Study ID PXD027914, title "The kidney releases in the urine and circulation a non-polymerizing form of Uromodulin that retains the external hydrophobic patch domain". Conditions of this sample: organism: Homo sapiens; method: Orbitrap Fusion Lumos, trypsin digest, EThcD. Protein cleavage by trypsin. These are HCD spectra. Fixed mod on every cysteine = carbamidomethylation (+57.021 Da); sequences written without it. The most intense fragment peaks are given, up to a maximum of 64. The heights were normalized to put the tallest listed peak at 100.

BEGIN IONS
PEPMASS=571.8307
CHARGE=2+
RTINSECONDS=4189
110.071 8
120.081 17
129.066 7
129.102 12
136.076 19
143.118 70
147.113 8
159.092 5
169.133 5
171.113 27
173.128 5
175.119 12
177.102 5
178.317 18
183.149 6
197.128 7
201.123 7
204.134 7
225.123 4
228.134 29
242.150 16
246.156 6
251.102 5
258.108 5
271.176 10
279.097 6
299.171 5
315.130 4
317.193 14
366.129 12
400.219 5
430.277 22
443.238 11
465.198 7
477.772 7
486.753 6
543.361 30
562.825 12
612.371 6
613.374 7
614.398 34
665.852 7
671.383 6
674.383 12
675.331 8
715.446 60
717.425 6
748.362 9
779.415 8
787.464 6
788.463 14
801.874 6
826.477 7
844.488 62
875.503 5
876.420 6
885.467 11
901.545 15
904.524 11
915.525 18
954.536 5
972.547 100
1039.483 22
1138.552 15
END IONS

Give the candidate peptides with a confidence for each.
{"GIGAETALLAAR": "99%"}

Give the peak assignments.
129.066 (internal-GA), 143.118 (a2), 171.113 (b2), 175.119 (y1), 228.134 (b3), 242.150 (internal-IGA), 246.156 (y2), 258.108 (internal-GAE), 271.176 (a4), 299.171 (b4), 317.193 (y3), 430.277 (y4), 477.772 (y10-18(2+)), 543.361 (y5), 562.825 (precursor-18(2+)), 614.398 (y6), 715.446 (y7), 844.488 (y8), 915.525 (y9), 954.536 (y10-18), 972.547 (y10)